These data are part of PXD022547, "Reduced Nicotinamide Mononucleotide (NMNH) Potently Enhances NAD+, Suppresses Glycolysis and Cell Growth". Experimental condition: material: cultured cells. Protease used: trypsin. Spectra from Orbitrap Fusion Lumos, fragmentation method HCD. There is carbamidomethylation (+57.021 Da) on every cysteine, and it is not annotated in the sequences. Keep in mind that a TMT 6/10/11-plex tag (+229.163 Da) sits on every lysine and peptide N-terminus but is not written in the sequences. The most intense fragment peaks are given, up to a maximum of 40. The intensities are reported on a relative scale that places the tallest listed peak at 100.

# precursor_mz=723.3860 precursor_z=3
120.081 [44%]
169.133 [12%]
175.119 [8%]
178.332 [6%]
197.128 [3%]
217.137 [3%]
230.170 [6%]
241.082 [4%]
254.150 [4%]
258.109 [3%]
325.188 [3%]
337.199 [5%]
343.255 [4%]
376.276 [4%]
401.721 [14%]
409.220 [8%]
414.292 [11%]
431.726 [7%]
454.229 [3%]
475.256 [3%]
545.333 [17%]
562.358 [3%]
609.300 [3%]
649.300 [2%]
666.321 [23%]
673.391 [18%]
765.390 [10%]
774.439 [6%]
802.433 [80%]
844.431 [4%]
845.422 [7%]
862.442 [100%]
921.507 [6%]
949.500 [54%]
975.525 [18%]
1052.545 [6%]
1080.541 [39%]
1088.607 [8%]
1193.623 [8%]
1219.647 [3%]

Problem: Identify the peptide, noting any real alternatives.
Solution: LAMQEFMILPVGAESFR
Reliability: confident, 99%

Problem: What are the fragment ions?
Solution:
mz,ion
120.081,imm. F
169.133,int(PV-CO)
175.119,y(1)
197.128,int(PV)
230.170,cleaved tag
254.150,int(PVG)
258.109,int(QE)
325.188,int(PVGA)
343.255,b(1)
409.220,y(3)
414.292,b(2)
431.726,y(8)++
454.229,int(PVGAE)
545.333,b(3)
609.300,y(5)
649.300,y(6)-NH3
666.321,y(6)
673.391,b(4)
765.390,y(7)
774.439,a(5)
802.433,b(5)
844.431,y(8)-H2O
845.422,y(8)-NH3
862.442,y(8)
921.507,a(6)
949.500,b(6)
975.525,y(9)
1052.545,a(7)
1080.541,b(7)
1088.607,y(10)
1193.623,b(8)
1219.647,y(11)

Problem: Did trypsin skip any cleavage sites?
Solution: No missed sites.

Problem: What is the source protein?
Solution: Gamma-enolase (ENO2, P09104), residues 163 to 179.